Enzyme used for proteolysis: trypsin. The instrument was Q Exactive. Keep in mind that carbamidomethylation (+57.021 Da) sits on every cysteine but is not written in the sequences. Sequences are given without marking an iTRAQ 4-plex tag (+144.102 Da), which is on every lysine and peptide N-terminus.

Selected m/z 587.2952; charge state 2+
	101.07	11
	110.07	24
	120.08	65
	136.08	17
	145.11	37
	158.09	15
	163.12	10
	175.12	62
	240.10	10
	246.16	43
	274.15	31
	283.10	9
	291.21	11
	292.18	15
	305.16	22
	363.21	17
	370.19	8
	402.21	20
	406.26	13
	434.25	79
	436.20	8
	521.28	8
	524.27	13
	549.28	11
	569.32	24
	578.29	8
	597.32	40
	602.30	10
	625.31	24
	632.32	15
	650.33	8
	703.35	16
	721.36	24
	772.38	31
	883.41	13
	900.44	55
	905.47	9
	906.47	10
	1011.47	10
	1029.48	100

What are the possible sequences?
EQFTAMFR
Match probability: 0.99
Also possible: none

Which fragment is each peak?
imm F at 120.08; y1 at 175.12; y7 at 900.44; a1 at 246.16; cleaved tag at 145.11; b1 at 274.15; y6 at 772.38; y5 at 625.31; b5 at 721.36; y2-NH3 at 305.16; b2 at 402.21; b5-H2O at 703.35; b4-H2O at 632.32; y1-NH3 at 158.09; y7-NH3 at 883.41; y4 at 524.27; b3 at 549.28; imm Q at 101.07; b4 at 650.33; a3 at 521.28; y3-NH3 at 436.20; precursor-H2O 2+ at 578.29

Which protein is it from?
Tubulin beta-3 chain (Tubb3, Q9ERD7), residues 383 to 390; it is shared, with other genes numbering 5.

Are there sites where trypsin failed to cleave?
No.

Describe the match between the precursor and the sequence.
Referenced to the computed m/z of 587.2958, the error is -1.0 ppm.

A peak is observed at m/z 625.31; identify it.
The signal at m/z 625.31 is annotated y5: the last 5 residues (TAMFR), charge 1+.